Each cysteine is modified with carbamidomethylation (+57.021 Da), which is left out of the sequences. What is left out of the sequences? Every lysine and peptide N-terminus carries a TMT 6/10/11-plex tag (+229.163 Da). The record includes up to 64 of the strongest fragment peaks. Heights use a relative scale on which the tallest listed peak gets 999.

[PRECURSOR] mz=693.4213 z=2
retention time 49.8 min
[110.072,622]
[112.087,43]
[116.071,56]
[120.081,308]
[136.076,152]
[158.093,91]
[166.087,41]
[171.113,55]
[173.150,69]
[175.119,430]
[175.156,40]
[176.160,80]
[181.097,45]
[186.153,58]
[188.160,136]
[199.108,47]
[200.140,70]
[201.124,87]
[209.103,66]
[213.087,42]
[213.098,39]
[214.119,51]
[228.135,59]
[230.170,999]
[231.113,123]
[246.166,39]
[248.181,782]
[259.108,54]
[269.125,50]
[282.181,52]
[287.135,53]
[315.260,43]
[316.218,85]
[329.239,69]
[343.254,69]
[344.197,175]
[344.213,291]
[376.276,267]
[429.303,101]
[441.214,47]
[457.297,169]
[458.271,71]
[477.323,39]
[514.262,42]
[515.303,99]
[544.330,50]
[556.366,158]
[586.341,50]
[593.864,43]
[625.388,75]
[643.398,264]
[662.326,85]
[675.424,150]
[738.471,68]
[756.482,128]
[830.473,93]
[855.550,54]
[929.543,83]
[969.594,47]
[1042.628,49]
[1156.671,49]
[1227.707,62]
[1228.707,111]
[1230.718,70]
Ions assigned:
230.170  whole tag
175.119  y1
344.213  b1
643.398  b4
457.297  b2
556.366  b3
756.482  b5
429.303  a2
830.473  y7
158.093  y1-NH3
316.218  a1
929.543  y8
625.388  b4-H2O
738.471  b5-H2O
855.550  b6
287.135  y2-NH3
1042.628  y9
969.594  b7
112.087  imm(R-NH3)
514.262  y4-NH3
Leading candidate: NIVSIVNIER [very strong, 99%]
Mods: only the fixed ones | Molecular formula: C58[13C]4H109N16[15N]O18 | Calculated mass: 1384.8241 Da | Precursor mass error: +2.8 ppm | Share of listed intensity explained: 41% | Backbone bonds with an ion: 8 of 9 | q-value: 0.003 | Protein match: Translation initiation factor SUI1, putative (PF3D7_0907600, Q8I375) | Location: 542-551 | Protein's organism: Plasmodium falciparum

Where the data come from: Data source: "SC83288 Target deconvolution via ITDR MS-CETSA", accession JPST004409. Sample: Plasmodium falciparum. The sample: run type: fraction series; material: live cells; treatment: SC83288 dose series and vehicle (DMSO); thermal challenge temperature: 37 °C; TMT channels: 10-point SC83288 concentration range and DMSO; fraction: 8. The enzyme used for digestion was trypsin. These are HCD spectra acquired on Q Exactive.